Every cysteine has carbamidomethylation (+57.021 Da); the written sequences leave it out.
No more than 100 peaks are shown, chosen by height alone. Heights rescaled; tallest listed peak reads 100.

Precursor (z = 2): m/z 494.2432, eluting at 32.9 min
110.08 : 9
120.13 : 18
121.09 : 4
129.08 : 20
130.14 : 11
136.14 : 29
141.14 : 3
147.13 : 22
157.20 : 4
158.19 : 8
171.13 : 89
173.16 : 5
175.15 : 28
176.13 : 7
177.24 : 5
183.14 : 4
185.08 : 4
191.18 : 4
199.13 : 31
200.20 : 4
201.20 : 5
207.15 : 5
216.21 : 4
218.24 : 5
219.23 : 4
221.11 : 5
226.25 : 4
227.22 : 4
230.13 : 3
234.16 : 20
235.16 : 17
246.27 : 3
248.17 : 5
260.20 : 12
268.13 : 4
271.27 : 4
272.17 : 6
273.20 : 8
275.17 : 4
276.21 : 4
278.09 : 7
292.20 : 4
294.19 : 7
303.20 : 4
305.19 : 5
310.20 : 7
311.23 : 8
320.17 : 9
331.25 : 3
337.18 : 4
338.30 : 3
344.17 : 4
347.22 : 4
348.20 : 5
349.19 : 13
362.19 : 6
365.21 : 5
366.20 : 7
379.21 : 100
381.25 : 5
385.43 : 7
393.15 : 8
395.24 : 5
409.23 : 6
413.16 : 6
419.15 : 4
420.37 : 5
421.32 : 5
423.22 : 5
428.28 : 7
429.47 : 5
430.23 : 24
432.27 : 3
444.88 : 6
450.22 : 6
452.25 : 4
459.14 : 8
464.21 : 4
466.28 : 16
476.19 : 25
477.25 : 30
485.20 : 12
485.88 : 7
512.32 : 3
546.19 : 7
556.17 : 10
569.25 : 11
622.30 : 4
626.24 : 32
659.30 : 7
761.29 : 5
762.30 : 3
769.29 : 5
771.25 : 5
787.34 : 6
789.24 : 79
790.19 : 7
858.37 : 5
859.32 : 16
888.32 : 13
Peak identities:
- y1-H2O, 129.08
- Y immonium, 136.14
- y1, 147.13
- a2, 171.13
- b2, 199.13
- y2, 234.16
- b3-H2O, 344.17
- y3, 349.19
- b3, 362.19
- b4, 419.15
- b5, 476.19
- precursor-H2O(2+), 485.20
- y4, 512.32
- y5, 569.25
- y6, 626.24
- y7, 789.24
- y7 isotope, 790.19
- y8, 888.32
Peptide call: VVYGGYDSK 0.99
Mods: none
Chemical formula: C45H66N10O15
Theoretical neutral mass: 986.4709 Da
Mass error: +0.9 ppm
Share of listed intensity explained: 39%
Bond coverage: 8 of 8
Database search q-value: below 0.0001
Residues the ladder does not order: none

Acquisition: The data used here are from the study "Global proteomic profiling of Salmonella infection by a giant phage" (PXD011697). Sampled organism(s): Salmonella phage SPN3US. Sample conditions: material: cells; medium: M9CA medium with glucose. Proteins were subjected to digestion with trypsin. Instrument used: Orbitrap Fusion Lumos. MS2 resolution: low (0.5 m/z tolerance).